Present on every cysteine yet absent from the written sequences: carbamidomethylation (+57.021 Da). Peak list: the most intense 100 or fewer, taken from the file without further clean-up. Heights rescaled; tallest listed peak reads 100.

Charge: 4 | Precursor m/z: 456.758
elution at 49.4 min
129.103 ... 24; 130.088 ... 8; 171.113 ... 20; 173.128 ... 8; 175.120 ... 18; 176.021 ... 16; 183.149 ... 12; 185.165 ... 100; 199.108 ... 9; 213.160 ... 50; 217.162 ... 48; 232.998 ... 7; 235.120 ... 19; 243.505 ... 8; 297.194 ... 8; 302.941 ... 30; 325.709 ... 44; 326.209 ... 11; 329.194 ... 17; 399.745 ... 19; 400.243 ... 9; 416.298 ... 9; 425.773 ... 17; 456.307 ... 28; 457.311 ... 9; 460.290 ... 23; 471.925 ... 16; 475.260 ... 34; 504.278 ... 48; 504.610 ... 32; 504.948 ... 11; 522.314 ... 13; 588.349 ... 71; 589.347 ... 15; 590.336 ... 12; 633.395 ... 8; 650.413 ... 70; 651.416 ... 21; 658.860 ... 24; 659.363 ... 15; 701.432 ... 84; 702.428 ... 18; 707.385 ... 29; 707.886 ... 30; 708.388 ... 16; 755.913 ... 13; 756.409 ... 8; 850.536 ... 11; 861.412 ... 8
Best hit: VLTPPHDVDSLPHLRK
Estimated confidence: 99%
Elemental formula: C82H134N24O23 | Calculated mass: 1823.0054 Da | Backbone bonds with an ion: 8 of 15 | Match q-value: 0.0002 | Protein match: Calmodulin-regulated spectrin-associated protein 3 (CAMSAP3, Q9P1Y5) | Position in protein: 797-812 | Precursor neutral mass: 1823.003 Da | Residues the ladder does not order: V1-L2, D7-D9, S10-L11, P12-H13, L14-K16
Annotation: 129.103 y1-H2O, 130.088 y1-NH3, 171.113 internal TP-CO, 185.165 a2, 199.108 internal TP, 213.160 b2, 235.120 internal PH, 325.709 y5++, 326.209 y5++ 13C, 416.298 y3, 425.773 y7++, 471.925 y12+++, 504.278 y13+++, 504.610 y13+++ 13C, 504.948 y13+++ 13C2, 590.336 y10++, 633.395 y5-NH3, 650.413 y5, 651.416 y5 13C, 658.860 y11++, 659.363 y11++ 13C, 707.385 y12++, 707.886 y12++ 13C, 708.388 y12++ 13C2, 755.913 y13++, 756.409 y13++ 13C, 850.536 y7

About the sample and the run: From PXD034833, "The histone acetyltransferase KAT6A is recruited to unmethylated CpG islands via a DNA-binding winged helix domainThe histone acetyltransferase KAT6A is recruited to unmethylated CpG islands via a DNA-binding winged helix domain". Sample source (organism): Homo sapiens. For digestion, trypsin was used. Acquired on Q Exactive HF with HCD.